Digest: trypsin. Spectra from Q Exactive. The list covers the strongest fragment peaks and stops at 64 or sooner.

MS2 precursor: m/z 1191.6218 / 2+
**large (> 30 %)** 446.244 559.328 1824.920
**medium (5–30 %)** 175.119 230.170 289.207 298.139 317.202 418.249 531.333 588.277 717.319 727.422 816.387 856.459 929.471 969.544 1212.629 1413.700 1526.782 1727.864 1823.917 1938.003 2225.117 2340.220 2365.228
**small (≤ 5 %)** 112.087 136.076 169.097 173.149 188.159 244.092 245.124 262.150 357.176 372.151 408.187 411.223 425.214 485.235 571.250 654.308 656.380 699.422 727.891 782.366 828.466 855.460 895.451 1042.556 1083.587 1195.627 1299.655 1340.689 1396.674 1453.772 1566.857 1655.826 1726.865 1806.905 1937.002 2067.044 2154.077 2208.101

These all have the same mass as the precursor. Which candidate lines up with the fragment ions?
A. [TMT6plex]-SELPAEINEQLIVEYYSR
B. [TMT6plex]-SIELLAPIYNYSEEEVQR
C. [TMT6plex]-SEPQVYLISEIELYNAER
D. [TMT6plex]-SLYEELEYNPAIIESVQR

A ([TMT6plex]-SELPAEINEQLIVEYYSR).

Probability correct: 99%
Ion assignments: 446.24 -> b2; 559.33 -> b3; 230.17 -> tag ion; 531.33 -> a3; 418.25 -> a2; 856.46 -> b6; 1823.92 -> y15; 588.28 -> y4; 317.20 -> b1; 969.54 -> b7; 175.12 -> y1; 816.39 -> y6; 727.42 -> b5; 1212.63 -> b9; 1413.70 -> y11; 1526.78 -> y12; 717.32 -> y5; 929.47 -> y7; 298.14 -> int PAE; 289.21 -> a1; 656.38 -> b4; 1083.59 -> b8; 1340.69 -> b10; 828.47 -> a6; 1042.56 -> y8; 425.21 -> y3; 372.15 -> int NEQ; 262.15 -> y2; 136.08 -> immonium Y; 1299.66 -> y10; 1453.77 -> b11; 485.24 -> int INEQ; 411.22 -> int ELPA; 1655.83 -> y13; 244.09 -> int NE; 245.12 -> y2-17; 699.42 -> a5; 169.10 -> int PA; 408.19 -> y3-17; 1726.87 -> y14; 1937.00 -> y16; 112.09 -> immonium R-17; 654.31 -> int PAEINE; 1396.67 -> y11-17; 1566.86 -> b12; 357.18 -> int EIN; 571.25 -> y4-17